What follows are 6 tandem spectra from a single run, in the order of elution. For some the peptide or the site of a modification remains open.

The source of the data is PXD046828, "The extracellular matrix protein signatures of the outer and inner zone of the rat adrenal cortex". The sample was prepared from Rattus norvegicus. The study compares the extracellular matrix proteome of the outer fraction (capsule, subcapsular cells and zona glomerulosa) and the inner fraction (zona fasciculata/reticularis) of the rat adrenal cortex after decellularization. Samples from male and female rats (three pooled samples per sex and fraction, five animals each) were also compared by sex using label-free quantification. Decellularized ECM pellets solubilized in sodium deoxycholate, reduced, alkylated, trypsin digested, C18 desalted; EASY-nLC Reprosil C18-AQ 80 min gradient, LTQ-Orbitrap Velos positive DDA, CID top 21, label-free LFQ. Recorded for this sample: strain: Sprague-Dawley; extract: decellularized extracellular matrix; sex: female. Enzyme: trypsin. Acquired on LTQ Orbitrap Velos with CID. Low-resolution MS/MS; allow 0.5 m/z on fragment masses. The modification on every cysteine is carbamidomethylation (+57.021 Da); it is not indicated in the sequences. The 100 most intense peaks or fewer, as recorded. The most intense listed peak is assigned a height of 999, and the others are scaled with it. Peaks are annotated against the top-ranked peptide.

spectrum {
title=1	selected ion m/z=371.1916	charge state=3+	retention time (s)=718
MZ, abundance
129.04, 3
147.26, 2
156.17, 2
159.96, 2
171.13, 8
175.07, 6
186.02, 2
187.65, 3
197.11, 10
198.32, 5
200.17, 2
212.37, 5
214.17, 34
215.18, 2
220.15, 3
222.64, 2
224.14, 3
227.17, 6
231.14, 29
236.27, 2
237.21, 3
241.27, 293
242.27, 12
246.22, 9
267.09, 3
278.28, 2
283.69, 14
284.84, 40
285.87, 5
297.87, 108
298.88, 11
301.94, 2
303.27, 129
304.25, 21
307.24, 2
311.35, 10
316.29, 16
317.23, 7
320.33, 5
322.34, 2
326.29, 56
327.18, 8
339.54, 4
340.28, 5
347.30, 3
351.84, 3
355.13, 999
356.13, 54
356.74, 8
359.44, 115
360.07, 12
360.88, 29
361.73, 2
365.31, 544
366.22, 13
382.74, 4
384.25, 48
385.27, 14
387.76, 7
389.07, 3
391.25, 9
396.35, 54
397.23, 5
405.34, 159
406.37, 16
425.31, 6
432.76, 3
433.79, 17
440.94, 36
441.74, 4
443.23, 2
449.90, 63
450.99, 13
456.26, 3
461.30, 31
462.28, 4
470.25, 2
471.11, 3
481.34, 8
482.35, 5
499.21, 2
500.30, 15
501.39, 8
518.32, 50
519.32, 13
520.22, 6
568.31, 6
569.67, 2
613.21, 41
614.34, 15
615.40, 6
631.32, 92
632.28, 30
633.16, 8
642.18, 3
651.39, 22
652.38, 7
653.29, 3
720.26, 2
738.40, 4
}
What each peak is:
241.27 b5^2+
405.34 b9^2+
303.27 y3
297.87 b6^2+
631.32 y7
449.90 y10^2+
326.29 b7^2+
396.35 b9-H2O^2+
518.32 y6
384.25 b4
440.94 y10-H2O^2+
214.17 b2
461.30 y5
632.28 y7 isotope
231.14 y5^2+
360.88 b8-H2O^2+
651.39 b7
385.27 b4 isotope
519.32 y6 isotope
652.38 b7 isotope
462.28 y5 isotope
Likeliest peptide: GRP[Oxidation]GPP[Oxidation]GSAGAR
Confidence in the match: 0.75
Not ruled out: none in contention

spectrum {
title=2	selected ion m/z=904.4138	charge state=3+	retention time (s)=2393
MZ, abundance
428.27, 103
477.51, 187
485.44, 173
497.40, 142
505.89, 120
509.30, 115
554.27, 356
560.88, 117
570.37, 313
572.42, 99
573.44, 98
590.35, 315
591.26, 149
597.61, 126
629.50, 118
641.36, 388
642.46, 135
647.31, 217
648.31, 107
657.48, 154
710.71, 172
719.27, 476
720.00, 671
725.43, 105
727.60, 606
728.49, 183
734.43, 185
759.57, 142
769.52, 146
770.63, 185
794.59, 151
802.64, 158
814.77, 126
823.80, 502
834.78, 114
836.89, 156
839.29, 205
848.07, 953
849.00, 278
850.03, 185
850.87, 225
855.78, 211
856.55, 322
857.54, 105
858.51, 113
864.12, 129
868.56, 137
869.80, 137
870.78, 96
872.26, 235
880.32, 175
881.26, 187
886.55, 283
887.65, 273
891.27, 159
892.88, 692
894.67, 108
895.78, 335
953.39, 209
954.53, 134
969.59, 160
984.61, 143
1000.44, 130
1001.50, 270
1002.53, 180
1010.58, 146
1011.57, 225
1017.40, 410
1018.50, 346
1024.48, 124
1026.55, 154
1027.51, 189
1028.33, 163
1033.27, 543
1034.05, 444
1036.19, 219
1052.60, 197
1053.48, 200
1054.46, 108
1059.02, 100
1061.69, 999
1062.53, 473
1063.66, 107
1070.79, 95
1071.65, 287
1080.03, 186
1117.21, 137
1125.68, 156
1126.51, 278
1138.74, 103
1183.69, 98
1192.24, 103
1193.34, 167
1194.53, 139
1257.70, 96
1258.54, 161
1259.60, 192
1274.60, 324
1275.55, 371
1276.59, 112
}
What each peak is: -
Likeliest peptide: unknown

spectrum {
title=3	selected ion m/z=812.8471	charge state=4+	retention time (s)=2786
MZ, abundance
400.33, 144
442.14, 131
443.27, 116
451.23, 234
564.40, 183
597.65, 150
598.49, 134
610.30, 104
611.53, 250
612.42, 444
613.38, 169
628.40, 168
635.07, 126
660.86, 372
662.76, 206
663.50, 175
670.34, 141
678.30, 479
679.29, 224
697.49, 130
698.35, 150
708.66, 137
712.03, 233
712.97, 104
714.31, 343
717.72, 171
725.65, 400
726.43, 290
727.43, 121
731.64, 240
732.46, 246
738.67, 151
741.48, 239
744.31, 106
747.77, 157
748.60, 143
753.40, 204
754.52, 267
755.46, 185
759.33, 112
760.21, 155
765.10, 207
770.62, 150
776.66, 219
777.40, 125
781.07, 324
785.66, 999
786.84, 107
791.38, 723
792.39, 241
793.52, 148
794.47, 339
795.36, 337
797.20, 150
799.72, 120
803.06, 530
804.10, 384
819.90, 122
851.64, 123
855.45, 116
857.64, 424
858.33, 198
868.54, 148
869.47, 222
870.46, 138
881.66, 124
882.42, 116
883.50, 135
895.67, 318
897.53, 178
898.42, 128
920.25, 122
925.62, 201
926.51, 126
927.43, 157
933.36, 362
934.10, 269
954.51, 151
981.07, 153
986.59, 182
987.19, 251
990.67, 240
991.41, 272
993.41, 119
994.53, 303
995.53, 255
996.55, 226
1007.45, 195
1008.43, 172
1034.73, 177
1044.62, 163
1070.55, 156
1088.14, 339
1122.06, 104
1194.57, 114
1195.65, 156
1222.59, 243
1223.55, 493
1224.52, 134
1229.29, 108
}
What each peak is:
791.38 y7
803.06 b14-H2O^2+
678.30 y6
660.86 b17^3+
933.36 b24^3+
714.31 b18^3+
895.67 b23^3+
754.52 b13^2+
792.39 y7 isotope
990.67 b17^2+
451.23 y4
679.29 y6 isotope
1007.45 y9 or y17^2+
564.40 y5
1070.55 b18^2+
1229.29 b21^2+
Likeliest peptide: CPPGFTQHHTACIDNNECTSEINLCGSK as its M+1 isotope
Confidence in the match: 0.70
Not ruled out: CPPGFTQHHTACIDN[Deamidated]NECTSEINLCGSK (0.10); CPPGFTQ[Deamidated]HHTACIDNNECTSEINLCGSK (0.05); CPPGFTQHHTACIDNN[Deamidated]ECTSEINLCGSK (0.05)
The 1 Da shift has two readings: isotope or deamidation.

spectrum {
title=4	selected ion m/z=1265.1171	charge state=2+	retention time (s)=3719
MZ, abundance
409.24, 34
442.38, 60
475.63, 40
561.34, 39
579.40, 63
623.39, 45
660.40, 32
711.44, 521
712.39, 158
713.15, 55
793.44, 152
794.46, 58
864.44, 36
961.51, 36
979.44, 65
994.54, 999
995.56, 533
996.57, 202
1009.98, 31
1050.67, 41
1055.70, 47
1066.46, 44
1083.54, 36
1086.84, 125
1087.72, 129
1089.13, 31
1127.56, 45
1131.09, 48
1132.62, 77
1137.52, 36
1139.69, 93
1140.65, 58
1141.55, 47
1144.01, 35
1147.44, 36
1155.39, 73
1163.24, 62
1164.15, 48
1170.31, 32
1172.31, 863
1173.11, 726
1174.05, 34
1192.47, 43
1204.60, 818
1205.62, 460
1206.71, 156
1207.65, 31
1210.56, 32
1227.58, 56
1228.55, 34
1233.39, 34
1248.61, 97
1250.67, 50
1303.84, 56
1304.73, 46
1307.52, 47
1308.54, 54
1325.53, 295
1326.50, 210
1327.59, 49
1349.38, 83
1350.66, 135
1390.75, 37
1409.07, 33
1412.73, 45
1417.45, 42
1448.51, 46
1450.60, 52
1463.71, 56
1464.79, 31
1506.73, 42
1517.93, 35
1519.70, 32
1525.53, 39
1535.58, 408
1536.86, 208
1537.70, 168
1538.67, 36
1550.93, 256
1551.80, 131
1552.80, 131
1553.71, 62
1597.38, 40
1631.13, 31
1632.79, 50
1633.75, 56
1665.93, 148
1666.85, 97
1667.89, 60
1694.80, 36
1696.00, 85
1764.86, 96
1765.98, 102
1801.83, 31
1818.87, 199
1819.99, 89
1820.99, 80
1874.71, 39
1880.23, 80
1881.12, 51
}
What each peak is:
994.54 y10
1172.31 y23^2+
1204.60 y12
995.56 y10 isotope
711.44 y7
1205.62 y12 isotope
1535.58 b15
1325.53 b13
1550.93 y15
1326.50 b13 isotope
1818.87 b18
712.39 y7 isotope
1665.93 y16
1551.80 y15 isotope
1765.98 y17 isotope
1666.85 y16 isotope
1764.86 y17
1819.99 b18 isotope
979.44 b10
442.38 y4
1303.84 y13
1463.71 y14
1307.52 b13-H2O
1304.73 y13 isotope
1066.46 b11
961.51 b10-H2O
1464.79 y14 isotope
Likeliest peptide: GEP[Oxidation]GPPVDVDSCVPIP[Oxidation]GLP[Oxidation]GVP[Oxidation]GPR
Confidence in the match: 0.65
Not ruled out: none in contention

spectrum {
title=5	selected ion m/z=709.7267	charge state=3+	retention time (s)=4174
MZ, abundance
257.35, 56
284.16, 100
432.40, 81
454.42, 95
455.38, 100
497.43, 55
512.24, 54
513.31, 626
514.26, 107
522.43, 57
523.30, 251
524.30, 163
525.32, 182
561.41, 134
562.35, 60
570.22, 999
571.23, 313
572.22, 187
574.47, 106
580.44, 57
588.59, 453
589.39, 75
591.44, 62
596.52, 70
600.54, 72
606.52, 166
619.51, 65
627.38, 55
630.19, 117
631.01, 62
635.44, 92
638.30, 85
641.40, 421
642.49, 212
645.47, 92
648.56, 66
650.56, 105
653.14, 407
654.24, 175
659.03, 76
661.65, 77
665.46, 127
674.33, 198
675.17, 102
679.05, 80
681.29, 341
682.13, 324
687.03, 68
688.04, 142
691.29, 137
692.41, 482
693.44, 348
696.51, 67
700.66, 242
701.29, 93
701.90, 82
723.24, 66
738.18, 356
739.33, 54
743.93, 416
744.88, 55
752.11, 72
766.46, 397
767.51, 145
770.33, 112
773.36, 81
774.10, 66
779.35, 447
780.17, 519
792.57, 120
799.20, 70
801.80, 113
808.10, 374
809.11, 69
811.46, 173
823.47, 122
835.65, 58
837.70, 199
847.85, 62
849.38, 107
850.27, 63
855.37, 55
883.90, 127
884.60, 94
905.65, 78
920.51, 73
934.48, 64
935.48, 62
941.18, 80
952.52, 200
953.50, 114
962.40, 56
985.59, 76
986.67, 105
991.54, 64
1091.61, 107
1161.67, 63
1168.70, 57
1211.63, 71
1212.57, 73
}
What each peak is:
570.22 y6
513.31 y5
588.59 y13^2+
779.35 b18^2+
641.40 y7
743.93 b17^2+
653.14 y14^2+
766.46 b9
808.10 b19^2+
738.18 y16^2+
681.29 y15^2+
571.23 y6 isotope
642.49 y7 isotope
952.52 b11
837.70 y19^2+
525.32 b6
811.46 y9
767.51 b9 isotope
823.47 b10
953.50 b11 isotope
801.80 y18^2+
514.26 y5 isotope
284.16 b3
454.42 b5
635.44 b8-H2O
773.36 y17^2+
659.03 b15^2+
934.48 b11-H2O
Likeliest peptide: GLP[Oxidation]GIAGALGEPGPLGIAGPP[Oxidation]GAR
Confidence in the match: 0.70
Not ruled out: none in contention

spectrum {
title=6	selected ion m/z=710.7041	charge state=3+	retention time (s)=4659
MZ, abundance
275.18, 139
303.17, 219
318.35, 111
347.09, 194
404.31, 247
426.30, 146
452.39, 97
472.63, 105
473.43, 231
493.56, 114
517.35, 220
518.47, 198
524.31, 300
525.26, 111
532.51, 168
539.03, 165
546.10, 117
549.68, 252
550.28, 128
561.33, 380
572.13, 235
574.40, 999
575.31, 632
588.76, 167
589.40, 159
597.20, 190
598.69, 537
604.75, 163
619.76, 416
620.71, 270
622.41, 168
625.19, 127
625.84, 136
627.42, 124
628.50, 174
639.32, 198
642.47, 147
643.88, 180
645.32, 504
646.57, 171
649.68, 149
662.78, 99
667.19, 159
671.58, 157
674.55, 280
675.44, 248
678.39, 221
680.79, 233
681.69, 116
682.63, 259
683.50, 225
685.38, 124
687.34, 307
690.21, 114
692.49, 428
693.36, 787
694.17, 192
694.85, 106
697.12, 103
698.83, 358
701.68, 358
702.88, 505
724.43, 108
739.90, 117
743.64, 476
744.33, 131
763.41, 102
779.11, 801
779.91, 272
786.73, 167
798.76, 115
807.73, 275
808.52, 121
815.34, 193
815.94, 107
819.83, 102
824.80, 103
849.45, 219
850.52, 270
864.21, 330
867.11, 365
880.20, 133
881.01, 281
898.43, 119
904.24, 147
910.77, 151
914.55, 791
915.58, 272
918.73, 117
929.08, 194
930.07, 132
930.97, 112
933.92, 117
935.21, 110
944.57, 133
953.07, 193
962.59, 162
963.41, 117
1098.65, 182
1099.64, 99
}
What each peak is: -
Likeliest peptide: unknown